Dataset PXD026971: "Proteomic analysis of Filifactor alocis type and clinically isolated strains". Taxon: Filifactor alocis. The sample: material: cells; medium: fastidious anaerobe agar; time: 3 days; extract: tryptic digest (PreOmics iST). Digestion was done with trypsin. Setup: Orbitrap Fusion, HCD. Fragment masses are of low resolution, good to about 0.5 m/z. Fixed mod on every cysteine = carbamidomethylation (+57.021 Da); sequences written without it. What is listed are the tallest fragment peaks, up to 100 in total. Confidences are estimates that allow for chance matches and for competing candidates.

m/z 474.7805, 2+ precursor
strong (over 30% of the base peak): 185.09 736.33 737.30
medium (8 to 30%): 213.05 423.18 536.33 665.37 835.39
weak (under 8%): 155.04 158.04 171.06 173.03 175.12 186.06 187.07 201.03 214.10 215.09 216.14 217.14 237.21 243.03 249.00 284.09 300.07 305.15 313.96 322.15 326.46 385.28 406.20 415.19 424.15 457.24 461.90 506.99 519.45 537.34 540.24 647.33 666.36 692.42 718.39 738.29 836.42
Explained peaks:
* 175.12 = y1 +R
* 423.18 = y3 +TF
* 536.33 = y4 +I
* 665.37 = y5 +E
* 736.33 = y6 +A
* 835.39 = y7 +V
* 213.05 = b2 +LV
* 284.09 = b3 +A
* 305.15 = y2-NH3
* 406.20 = y3-NH3
* 185.09 = a2
* 424.15 = y3 M+1
* 537.34 = y4 M+1
* 666.36 = y5 M+1
* 737.30 = y6 M+1
* 836.42 = y7 M+1
Shortlist:
- LVAEITFR (very strong)
Mods: none; Formula: C44H73N11O12; Monoisotopic mass: 947.5440 Da; Backbone bonds with an ion: 6 of 7; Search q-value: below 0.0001; Protein: Uncharacterized protein (HMPREF0389_00946, D6GQH1); Species: Filifactor alocis